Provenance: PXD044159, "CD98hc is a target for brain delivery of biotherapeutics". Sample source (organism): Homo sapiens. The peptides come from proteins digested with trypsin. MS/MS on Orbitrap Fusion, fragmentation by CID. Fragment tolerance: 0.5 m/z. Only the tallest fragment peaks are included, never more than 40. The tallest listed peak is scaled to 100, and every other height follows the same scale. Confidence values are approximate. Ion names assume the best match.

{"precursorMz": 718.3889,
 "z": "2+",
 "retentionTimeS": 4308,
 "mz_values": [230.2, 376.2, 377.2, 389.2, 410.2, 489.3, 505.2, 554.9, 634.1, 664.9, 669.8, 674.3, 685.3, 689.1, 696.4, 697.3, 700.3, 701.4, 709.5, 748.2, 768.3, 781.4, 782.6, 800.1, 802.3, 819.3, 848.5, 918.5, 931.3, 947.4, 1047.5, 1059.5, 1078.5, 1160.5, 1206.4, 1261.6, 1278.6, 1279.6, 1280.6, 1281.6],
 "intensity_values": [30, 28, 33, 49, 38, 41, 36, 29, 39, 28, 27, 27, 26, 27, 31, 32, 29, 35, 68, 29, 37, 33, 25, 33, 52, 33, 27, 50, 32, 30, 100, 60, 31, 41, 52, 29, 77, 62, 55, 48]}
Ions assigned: 389.2 y3 | 802.3 y7 | 931.3 y8 | 1059.5 y9 | 377.2 b1 | 505.2 b2 | 634.1 b3 | 748.2 b4 | 819.3 b5 | 918.5 b6 | 1047.5 b7 | 1160.5 b8 | 1261.6 b9 | 709.5 parent-H2O 2+
Candidate: (+229.16)-FQENAVEITR (confidence 99%)
Mods: a TMT 6/10/11-plex tag on the N-terminus
Elemental formula: C60[13C]4H103N16[15N]O20
Calculated monoisotopic mass: 1434.7670 Da
Precursor error: -2.6 ppm
Explained intensity: 41%
Organism: Homo sapiens